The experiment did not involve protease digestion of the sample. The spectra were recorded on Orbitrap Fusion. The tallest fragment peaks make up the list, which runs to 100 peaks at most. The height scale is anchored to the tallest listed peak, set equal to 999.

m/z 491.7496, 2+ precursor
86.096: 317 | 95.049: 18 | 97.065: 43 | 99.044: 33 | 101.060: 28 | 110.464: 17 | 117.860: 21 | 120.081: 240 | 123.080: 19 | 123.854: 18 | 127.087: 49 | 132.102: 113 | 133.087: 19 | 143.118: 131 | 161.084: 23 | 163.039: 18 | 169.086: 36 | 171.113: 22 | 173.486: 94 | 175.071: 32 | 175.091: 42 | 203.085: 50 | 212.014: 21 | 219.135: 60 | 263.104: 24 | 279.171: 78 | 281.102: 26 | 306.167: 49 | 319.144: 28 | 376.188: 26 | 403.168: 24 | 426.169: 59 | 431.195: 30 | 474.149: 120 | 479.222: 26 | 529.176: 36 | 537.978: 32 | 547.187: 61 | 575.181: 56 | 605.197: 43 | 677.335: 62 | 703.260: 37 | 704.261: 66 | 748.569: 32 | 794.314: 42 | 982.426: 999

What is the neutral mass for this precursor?
The m/z less the proton mass (1.00728), all multiplied by 2, is 981.485 Da.

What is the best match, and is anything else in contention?
  AMLDFVSSL [99%]

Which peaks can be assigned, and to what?
immonium L/I 86.10
immonium F 120.08
y1 132.10
b6 677.34
y2 219.14
b2 203.09
y3 306.17
a2 175.09
b4 431.20
int. LDF 376.19

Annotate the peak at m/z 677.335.
The signal at m/z 677.335 corresponds to b6, namely the first 6 residues (AMLDFV), charge 1+.

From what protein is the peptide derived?
FIGNL1-interacting regulator of recombination and mitosis (FIRRM, Q9NSG2), residues 668 to 676.

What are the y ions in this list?
y1, y2 and y3.